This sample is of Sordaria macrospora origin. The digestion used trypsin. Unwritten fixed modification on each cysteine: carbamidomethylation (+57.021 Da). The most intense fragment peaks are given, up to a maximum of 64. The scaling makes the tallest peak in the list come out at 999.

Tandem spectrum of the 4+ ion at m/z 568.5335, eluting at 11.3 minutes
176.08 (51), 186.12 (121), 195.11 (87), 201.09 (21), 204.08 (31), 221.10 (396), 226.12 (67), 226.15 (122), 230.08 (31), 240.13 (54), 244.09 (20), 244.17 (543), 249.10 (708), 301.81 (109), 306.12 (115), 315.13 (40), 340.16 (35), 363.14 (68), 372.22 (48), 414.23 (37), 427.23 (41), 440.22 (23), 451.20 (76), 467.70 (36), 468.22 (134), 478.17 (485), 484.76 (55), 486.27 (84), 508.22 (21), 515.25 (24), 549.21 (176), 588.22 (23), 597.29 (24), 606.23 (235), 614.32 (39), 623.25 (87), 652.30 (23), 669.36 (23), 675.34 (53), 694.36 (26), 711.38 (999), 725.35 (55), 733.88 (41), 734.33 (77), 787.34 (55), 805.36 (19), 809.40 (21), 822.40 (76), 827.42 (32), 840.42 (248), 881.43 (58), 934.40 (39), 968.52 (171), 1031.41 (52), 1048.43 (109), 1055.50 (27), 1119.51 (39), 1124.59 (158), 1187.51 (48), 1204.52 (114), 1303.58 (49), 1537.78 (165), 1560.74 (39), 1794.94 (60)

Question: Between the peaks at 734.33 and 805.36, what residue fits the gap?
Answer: Delta = 71.03; match: alanine (A) (residue mass 71.04).

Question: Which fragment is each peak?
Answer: 244.17 is y2, 372.22 is y4, 486.27 is y5, 614.32 is y6, 711.38 is y7, 840.42 is y8, 968.52 is y9, 484.76 is y9(2+), 1124.59 is y11, 669.36 is y13(2+), 733.88 is y14(2+), 1537.78 is y15, 249.10 is b2, 306.12 is b3, 363.14 is b4, 478.17 is b5, 549.21 is b6, 606.23 is b7, 734.33 is b8, 805.36 is b9, 934.40 is b10, 467.70 is b10(2+), 1048.43 is b11, 1204.52 is b13, 1303.58 is b14, 652.30 is b14(2+), 1560.74 is b16, 226.15 is y2-H2O, 597.29 is y6-NH3, 694.36 is y7-NH3, 822.40 is y8-H2O, 588.22 is b7-H2O, 787.34 is b9-H2O, 1031.41 is b11-NH3, 1187.51 is b13-NH3, 221.10 is a2, 186.12 is int. GK, 201.09 is int. AE, 226.12 is int. PQ, 230.08 is int. GGD, 244.09 is int. EN, 315.13 is int. AEN, 340.16 is int. PQN, 414.23 is int. GVKE, 468.22 is int. PQNGA

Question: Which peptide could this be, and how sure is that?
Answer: (-17.03)-QHGGDAGKAENVGVKEPQNGAPK
Confidence in the match: very high

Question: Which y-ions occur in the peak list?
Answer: y2, y4, y5, y6, y7, y8, y9, y11, y13, y14 and y15.

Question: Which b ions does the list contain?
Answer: b2, b3, b4, b5, b6, b7, b8, b9, b10, b11, b13, b14 and b16.